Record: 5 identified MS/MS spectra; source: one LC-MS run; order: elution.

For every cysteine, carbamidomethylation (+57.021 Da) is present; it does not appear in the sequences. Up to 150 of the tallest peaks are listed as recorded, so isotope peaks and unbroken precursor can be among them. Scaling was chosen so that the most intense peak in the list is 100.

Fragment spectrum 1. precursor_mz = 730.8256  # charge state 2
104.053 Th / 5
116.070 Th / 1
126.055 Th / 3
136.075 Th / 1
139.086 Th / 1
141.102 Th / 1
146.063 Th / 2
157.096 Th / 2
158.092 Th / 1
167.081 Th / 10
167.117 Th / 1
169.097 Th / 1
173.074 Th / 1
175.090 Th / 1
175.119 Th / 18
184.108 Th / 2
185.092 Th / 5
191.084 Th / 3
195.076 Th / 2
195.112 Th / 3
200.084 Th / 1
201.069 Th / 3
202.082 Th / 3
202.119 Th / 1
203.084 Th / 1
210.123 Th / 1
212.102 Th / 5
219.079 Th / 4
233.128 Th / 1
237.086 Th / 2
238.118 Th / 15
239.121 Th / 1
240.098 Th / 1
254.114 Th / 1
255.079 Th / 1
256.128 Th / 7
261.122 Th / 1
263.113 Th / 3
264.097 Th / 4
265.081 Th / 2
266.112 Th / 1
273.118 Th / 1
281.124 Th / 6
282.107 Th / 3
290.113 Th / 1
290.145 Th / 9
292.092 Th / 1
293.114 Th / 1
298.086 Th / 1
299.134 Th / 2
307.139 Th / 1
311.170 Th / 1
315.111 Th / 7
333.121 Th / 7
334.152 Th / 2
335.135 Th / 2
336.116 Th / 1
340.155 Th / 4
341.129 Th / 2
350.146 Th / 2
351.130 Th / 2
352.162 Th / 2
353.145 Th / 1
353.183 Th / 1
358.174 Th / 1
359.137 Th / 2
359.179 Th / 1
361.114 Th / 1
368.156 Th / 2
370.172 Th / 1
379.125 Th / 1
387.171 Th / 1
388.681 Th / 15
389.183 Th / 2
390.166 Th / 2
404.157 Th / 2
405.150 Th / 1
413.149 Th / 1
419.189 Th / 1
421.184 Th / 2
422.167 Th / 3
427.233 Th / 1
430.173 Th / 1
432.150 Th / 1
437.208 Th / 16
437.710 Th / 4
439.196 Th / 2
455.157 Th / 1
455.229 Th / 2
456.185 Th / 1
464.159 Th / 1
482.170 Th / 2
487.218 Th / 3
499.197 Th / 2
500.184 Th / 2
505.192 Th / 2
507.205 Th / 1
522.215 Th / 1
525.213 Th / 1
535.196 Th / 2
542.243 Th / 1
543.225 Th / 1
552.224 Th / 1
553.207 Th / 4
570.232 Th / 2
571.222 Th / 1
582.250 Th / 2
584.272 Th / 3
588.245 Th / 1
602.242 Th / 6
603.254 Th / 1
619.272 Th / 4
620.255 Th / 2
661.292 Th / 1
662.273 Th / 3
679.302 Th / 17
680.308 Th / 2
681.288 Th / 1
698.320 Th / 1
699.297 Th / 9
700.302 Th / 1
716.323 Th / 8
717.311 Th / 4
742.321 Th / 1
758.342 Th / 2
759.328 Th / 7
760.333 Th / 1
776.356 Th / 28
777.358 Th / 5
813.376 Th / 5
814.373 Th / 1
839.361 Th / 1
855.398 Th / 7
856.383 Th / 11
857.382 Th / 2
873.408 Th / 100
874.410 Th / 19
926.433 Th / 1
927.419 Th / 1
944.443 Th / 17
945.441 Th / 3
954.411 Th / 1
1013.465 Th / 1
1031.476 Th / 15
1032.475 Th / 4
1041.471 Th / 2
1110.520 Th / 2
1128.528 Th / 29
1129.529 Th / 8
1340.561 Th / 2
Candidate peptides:
* MSNPSAPPPYEDR - 99%
Monoisotopic mass: 1459.6402 Da
Bonds covered: 11 of 12
Precursor neutral mass: 1459.637 Da
Peaks accounted for:
104.053 → immonium M
136.075 → immonium Y
141.102 → int AP-CO
157.096 → int PS-CO
158.092 → y1-NH3
167.081 → int PS-H2O
167.117 → int PP-CO
169.097 → int AP
175.119 → y1
184.108 → int NP-CO
185.092 → int PS
191.084 → a2
195.112 → int PP
201.069 → b2-H2O
202.082 → int SN
203.084 → int SN isotope
212.102 → int NP
219.079 → b2
233.128 → int PY-CO
238.118 → int PSA-H2O
239.121 → int PSA-H2O isotope
256.128 → int PSA
261.122 → int PY
273.118 → y2-NH3
281.124 → int SNP-H2O
290.145 → y2
293.114 → int YE
299.134 → int SNP
315.111 → b3-H2O
333.121 → b3
353.183 → int PSAP
358.174 → int PPY
370.172 → int NPSA
388.681 → y6^2
389.183 → y6^2 isotope
390.166 → int PYE
413.149 → b4-NH3
419.189 → y3
430.173 → b4
437.208 → y7^2
437.710 → y7^2 isotope
455.229 → int PPPY
487.218 → int PPYE
499.197 → b5-H2O
500.184 → b5-NH3
505.192 → int PYED
570.232 → b6-H2O
571.222 → b6-NH3
582.250 → y4
584.272 → int PPPYE
588.245 → b6
602.242 → int PPYED
661.292 → y5-H2O
662.273 → y5-NH3
679.302 → y5
680.308 → y5 isotope
699.297 → int PPPYED
700.302 → int PPPYED isotope
758.342 → y6-H2O
759.328 → y6-NH3
760.333 → y6-NH3 isotope
776.356 → y6
777.358 → y6 isotope
855.398 → y7-H2O
856.383 → y7-NH3
857.382 → y7-NH3 isotope
873.408 → y7
874.410 → y7 isotope
926.433 → y8-H2O
927.419 → y8-NH3
944.443 → y8
945.441 → y8 isotope
1013.465 → y9-H2O
1031.476 → y9
1032.475 → y9 isotope
1110.520 → y10-H2O
1128.528 → y10
1129.529 → y10 isotope

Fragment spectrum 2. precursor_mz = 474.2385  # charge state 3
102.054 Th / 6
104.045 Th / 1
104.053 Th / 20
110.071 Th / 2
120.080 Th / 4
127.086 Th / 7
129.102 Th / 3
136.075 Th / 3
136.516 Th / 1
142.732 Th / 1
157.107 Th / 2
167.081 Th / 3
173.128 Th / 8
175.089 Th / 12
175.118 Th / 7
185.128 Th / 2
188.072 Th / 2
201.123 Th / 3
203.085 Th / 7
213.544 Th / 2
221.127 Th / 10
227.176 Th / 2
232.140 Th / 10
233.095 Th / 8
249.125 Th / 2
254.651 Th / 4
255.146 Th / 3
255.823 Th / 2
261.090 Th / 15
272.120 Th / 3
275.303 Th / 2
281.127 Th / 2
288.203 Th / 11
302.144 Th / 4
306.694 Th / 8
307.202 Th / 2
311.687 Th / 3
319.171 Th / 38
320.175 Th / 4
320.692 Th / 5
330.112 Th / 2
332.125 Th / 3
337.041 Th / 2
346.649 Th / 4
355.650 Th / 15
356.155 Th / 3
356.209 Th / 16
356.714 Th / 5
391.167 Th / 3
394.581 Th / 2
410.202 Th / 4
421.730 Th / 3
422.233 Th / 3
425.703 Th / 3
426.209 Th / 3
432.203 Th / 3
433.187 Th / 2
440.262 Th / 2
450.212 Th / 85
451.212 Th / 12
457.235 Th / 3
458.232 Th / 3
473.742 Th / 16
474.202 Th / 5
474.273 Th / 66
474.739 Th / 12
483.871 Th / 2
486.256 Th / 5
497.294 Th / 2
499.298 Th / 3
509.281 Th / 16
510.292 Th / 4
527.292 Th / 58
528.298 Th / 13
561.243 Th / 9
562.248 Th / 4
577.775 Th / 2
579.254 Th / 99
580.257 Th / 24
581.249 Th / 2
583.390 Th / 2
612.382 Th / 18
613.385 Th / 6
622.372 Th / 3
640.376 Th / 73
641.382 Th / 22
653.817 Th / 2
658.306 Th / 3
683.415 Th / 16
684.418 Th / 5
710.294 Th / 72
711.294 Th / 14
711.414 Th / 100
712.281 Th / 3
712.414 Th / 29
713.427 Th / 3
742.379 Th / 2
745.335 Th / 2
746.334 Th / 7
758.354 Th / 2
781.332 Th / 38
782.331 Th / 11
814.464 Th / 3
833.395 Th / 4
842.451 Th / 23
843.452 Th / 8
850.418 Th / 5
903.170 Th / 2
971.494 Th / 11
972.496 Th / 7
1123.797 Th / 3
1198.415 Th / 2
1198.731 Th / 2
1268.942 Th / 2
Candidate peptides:
* RPVSSIAMEMSGR - 99%
Monoisotopic mass: 1419.6963 Da
Bonds covered: 9 of 12
Precursor neutral mass: 1419.694 Da
Peaks accounted for:
102.054 → immonium E
104.053 → immonium M
157.107 → y1-H2O
173.128 → int SI-CO
175.089 → int AM-CO
175.118 → y1
185.128 → int IA
201.123 → int SI
203.085 → int AM
232.140 → y2
233.095 → int ME-CO
255.146 → b5-H2O^2
261.090 → int ME
281.127 → y5-H2O^2
302.144 → y3-NH3
311.687 → b6-H2O^2
319.171 → y3
320.175 → y3 isotope
320.692 → b6^2
332.125 → int AME
346.649 → y6-H2O^2
355.650 → y6^2
356.155 → y6^2 isotope
356.209 → b7^2
356.714 → b7^2 isotope
391.167 → y7^2
421.730 → b8^2
422.233 → b8^2 isotope
432.203 → y4-H2O
433.187 → y4-NH3
440.262 → b4
450.212 → y4
451.212 → y4 isotope
486.256 → b9^2
499.298 → a5
509.281 → b5-H2O
527.292 → b5
528.298 → b5 isotope
561.243 → y5-H2O
562.248 → y5-H2O isotope
579.254 → y5
580.257 → y5 isotope
612.382 → a6
613.385 → a6 isotope
640.376 → b6
641.382 → b6 isotope
683.415 → a7
684.418 → a7 isotope
710.294 → y6
711.294 → y6 isotope
711.414 → b7
712.414 → b7 isotope
781.332 → y7
782.331 → y7 isotope
814.464 → a8
842.451 → b8
843.452 → b8 isotope
971.494 → b9
972.496 → b9 isotope

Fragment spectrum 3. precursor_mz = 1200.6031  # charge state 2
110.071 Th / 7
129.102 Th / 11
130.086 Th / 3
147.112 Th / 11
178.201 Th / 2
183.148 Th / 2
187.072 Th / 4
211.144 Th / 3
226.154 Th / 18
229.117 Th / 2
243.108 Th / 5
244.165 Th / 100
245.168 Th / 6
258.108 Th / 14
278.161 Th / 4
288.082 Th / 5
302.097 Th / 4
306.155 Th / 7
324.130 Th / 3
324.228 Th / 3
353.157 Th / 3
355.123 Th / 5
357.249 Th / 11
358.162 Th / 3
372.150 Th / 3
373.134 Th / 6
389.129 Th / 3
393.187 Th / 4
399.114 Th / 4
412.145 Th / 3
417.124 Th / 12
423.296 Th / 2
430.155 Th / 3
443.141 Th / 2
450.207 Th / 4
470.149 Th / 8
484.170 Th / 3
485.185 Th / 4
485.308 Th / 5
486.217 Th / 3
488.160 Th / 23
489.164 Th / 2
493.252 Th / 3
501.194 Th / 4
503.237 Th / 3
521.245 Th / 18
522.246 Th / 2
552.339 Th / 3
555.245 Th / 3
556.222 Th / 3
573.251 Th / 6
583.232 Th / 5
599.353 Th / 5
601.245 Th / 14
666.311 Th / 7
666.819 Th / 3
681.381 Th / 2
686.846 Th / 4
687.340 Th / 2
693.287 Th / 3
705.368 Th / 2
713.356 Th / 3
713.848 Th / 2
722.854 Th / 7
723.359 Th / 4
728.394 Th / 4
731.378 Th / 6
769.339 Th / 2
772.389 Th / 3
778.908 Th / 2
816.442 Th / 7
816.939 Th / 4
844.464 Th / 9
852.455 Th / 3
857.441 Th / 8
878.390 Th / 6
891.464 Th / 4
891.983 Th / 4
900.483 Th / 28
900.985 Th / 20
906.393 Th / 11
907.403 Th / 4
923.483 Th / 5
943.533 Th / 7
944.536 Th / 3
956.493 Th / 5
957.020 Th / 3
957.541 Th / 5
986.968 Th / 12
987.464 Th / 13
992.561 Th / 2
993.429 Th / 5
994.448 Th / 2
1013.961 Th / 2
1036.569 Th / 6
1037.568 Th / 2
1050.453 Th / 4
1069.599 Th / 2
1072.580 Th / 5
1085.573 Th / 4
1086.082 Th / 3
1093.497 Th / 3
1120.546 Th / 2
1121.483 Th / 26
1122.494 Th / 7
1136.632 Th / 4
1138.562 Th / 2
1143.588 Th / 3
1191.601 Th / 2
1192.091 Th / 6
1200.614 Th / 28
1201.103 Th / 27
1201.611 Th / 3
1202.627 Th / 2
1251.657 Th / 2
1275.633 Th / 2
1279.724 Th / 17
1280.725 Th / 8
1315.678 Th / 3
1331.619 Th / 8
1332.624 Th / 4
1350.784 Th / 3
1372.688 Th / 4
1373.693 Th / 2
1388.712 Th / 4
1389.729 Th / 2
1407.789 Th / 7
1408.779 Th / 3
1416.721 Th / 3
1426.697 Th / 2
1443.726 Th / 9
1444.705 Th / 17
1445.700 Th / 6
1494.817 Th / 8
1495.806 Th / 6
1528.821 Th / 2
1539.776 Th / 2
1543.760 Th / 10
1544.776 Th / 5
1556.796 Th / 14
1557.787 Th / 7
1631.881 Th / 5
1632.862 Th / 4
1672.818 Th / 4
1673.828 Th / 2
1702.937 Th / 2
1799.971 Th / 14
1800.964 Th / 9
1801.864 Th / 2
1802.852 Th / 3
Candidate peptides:
* DDGEALPAHSGAPLLVEENGAIPK - 99%
Monoisotopic mass: 2399.1969 Da
Bonds covered: 20 of 23
Precursor neutral mass: 2399.192 Da
Peaks accounted for:
110.071 → immonium H
129.102 → y1-H2O
130.086 → y1-NH3
147.112 → y1
183.148 → int LP-CO
187.072 → int GE
211.144 → int LP
226.154 → y2-H2O
229.117 → int VE
243.108 → int NGA
244.165 → y2
245.168 → y2 isotope
258.108 → int GEA
288.082 → b3
302.097 → int DGE
306.155 → int PAH
324.228 → int PLL
353.157 → int AHSG
355.123 → int EEN-H2O
357.249 → y3
358.162 → int VEE
372.150 → int ENGA
373.134 → int EEN
389.129 → a4
393.187 → int PAHS
399.114 → b4-H2O
417.124 → b4
423.296 → int PLLV
430.155 → int EENG
450.207 → int PAHSG
470.149 → b5-H2O
485.308 → y5
488.160 → b5
489.164 → b5 isotope
521.245 → int PAHSGA
522.246 → int PAHSGA isotope
552.339 → int PLLVE
573.251 → a6
583.232 → b6-H2O
599.353 → y6
601.245 → b6
666.311 → b14^2
681.381 → int PLLVEE
713.848 → b15-H2O^2
722.854 → b15^2
723.359 → b15^2 isotope
728.394 → y7
769.339 → b8
772.389 → b16^2
816.442 → y16^2
816.939 → y16^2 isotope
857.441 → y8
900.483 → y18^2
900.985 → y18^2 isotope
906.393 → b9
907.403 → b9 isotope
956.493 → y9
957.020 → y19^2
986.968 → b20^2
987.464 → b20^2 isotope
993.429 → b10
1013.961 → b21-NH3^2
1050.453 → b11
1069.599 → y10
1085.573 → y22^2
1086.082 → y22^2 isotope
1121.483 → b12
1122.494 → b12 isotope
1191.601 → prec-H2O^2
1192.091 → prec-NH3^2
1279.724 → y12
1280.725 → y12 isotope
1331.619 → b14
1332.624 → b14 isotope
1407.789 → y14
1426.697 → b15-H2O
1444.705 → b15
1445.700 → b15 isotope
1494.817 → y15
1543.760 → b16
1544.776 → b16 isotope
1631.881 → y16
1672.818 → b17
1673.828 → b17 isotope
1799.971 → y18
1800.964 → y18 isotope
1801.864 → b18
1802.852 → b18 isotope

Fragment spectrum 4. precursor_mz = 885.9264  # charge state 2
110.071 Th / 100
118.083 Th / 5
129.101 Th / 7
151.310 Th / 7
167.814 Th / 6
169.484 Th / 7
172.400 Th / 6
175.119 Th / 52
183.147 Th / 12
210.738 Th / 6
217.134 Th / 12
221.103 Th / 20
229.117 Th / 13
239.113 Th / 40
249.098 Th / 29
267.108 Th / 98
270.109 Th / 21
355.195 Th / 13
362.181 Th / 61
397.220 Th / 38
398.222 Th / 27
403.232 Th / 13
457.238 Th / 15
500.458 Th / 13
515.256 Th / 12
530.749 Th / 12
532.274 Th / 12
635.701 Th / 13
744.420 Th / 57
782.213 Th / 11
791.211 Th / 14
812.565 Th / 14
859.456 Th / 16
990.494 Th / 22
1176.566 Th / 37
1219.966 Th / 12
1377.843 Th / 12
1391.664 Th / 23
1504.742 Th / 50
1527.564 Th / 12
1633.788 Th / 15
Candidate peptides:
* HELSQWMDVLEIDR - 99%
Monoisotopic mass: 1769.8407 Da
Bonds covered: 10 of 13
Precursor neutral mass: 1769.838 Da
Peaks accounted for:
110.071 → immonium H
175.119 → y1
229.117 → int ID
239.113 → a2
249.098 → b2-H2O
267.108 → b2
362.181 → b3-H2O
403.232 → y3
532.274 → y4
744.420 → y6
859.456 → y7
990.494 → y8
1176.566 → y9
1391.664 → y11
1504.742 → y12
1633.788 → y13

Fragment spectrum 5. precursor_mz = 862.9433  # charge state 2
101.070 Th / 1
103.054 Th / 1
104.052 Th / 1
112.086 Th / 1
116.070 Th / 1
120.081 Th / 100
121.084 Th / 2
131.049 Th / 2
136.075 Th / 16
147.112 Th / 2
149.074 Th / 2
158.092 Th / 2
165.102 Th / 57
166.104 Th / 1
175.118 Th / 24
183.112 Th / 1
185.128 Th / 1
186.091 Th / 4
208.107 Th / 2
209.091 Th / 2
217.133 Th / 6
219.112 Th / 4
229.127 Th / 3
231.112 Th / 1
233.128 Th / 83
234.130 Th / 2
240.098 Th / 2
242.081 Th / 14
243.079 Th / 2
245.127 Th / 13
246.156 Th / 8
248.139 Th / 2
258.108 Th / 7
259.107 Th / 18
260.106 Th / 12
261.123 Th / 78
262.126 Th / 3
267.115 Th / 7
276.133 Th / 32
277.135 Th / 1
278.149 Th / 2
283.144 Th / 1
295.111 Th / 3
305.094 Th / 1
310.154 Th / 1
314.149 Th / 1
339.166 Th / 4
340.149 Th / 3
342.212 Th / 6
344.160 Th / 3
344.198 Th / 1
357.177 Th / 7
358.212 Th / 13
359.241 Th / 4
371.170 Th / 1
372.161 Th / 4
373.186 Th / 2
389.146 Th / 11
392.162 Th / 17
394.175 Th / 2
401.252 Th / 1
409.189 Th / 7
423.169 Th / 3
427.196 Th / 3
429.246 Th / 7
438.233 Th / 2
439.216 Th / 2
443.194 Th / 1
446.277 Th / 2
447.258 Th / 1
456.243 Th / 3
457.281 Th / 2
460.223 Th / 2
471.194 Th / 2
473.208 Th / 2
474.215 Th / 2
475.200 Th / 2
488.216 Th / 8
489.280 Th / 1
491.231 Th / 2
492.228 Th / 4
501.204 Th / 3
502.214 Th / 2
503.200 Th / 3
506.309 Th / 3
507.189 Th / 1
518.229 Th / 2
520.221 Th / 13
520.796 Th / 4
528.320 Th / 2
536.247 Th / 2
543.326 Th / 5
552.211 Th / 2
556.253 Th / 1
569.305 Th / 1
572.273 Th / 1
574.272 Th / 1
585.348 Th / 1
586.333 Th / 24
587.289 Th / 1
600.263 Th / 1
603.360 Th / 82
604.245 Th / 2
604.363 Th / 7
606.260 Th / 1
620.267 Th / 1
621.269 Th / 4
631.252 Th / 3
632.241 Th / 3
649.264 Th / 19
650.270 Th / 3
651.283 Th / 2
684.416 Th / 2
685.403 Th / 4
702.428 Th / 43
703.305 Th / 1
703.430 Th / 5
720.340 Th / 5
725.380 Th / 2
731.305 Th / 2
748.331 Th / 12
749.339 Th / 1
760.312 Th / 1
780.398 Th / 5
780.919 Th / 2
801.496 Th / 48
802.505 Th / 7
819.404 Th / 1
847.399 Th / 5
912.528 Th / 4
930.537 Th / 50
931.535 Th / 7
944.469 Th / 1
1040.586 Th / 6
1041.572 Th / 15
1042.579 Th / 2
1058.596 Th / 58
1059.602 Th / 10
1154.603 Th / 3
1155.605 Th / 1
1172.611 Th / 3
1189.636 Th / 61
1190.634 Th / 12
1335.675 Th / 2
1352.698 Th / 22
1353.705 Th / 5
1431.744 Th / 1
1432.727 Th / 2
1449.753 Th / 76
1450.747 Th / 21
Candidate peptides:
* FQPYMQEVVPFLAR - 99%
Monoisotopic mass: 1723.8756 Da
Bonds covered: 12 of 13
Precursor neutral mass: 1723.872 Da
Peaks accounted for:
101.070 → immonium Q
104.052 → immonium M
112.086 → immonium R-NH3
120.081 → immonium F
121.084 → immonium F isotope
136.075 → immonium Y
158.092 → y1-NH3
175.118 → y1
185.128 → int LA
217.133 → int PF-CO
229.127 → y2-NH3
233.128 → int PY-CO
234.130 → int PY-CO isotope
240.098 → int QE-H2O
245.127 → int PF
246.156 → y2
248.139 → a2
258.108 → int QE
259.107 → b2-NH3
260.106 → int MQ
261.123 → int PY
262.126 → int PY isotope
267.115 → int YM-CO
276.133 → b2
277.135 → b2 isotope
295.111 → int YM
339.166 → int QEV-H2O
342.212 → y3-NH3
344.198 → int VPF
357.177 → int QEV
358.212 → int PFL
359.241 → y3
373.186 → b3
389.146 → int MQE
392.162 → int PYM
401.252 → y7^2
423.169 → int YMQ
429.246 → int PFLA
456.243 → int QEVV
457.281 → int VPFL
488.216 → int MQEV
489.280 → y4-NH3
506.309 → y4
520.221 → int QPYM
520.796 → y9-H2O^2
536.247 → b4
552.211 → int YMQE
586.333 → y5-NH3
603.360 → y5
604.363 → y5 isotope
649.264 → int PYMQE
650.270 → int PYMQE isotope
685.403 → y6-NH3
702.428 → y6
703.430 → y6 isotope
725.380 → y12^2
748.331 → int PYMQEV
749.339 → int PYMQEV isotope
780.398 → y13-H2O^2
801.496 → y7
802.505 → y7 isotope
912.528 → y8-H2O
930.537 → y8
931.535 → y8 isotope
1040.586 → y9-H2O
1041.572 → y9-NH3
1042.579 → y9-NH3 isotope
1058.596 → y9
1059.602 → y9 isotope
1172.611 → y10-NH3
1189.636 → y10
1190.634 → y10 isotope
1335.675 → y11-NH3
1352.698 → y11
1353.705 → y11 isotope
1431.744 → y12-H2O
1432.727 → y12-NH3
1449.753 → y12
1450.747 → y12 isotope

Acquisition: Sample details: run type: standard. The experiment used HCD for fragmentation. The peptides are synthetic standards.